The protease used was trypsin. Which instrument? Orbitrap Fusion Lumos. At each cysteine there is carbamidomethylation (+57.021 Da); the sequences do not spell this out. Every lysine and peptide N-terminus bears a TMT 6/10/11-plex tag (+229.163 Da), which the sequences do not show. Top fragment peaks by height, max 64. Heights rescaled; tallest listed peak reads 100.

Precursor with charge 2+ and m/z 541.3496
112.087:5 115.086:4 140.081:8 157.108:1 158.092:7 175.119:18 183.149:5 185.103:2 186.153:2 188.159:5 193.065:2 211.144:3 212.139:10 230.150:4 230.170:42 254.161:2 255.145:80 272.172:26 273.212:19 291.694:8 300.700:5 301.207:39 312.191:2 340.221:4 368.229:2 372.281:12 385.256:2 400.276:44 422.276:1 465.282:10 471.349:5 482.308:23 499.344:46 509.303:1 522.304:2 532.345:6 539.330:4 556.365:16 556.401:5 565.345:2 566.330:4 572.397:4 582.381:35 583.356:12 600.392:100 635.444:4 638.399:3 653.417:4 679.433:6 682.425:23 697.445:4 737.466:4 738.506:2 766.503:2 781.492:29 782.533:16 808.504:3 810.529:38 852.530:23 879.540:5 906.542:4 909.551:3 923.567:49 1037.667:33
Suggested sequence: AVVTPLPR
Confidence: 99%
Runners-up: none found
PTMs: only the fixed ones | Formula: C47[13C]4H89N12[15N]O12 | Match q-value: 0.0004 | Observed mass: 1080.685 Da
Fragment assignments:
- 112.09: immonium R-NH3
- 157.11: y1-H2O
- 158.09: y1-NH3
- 175.12: y1
- 183.15: int. PL-CO
- 211.14: int. PL
- 230.17: whole tag
- 254.16: y2-H2O
- 255.15: y2-NH3
- 272.17: y2
- 273.21: a1
- 301.21: b1
- 312.19: int. TPL
- 368.23: y3-NH3
- 372.28: a2
- 385.26: y3
- 400.28: b2
- 465.28: y4-NH3
- 471.35: a3
- 482.31: y4
- 499.34: b3
- 532.35: p-H2O 2+
- 565.35: y5-H2O
- 566.33: y5-NH3
- 572.40: a4
- 582.38: b4-H2O
- 583.36: y5
- 600.39: b4
- 679.43: b5-H2O
- 682.43: y6
- 697.45: b5
- 781.49: y7
- 782.53: a6
- 810.53: b6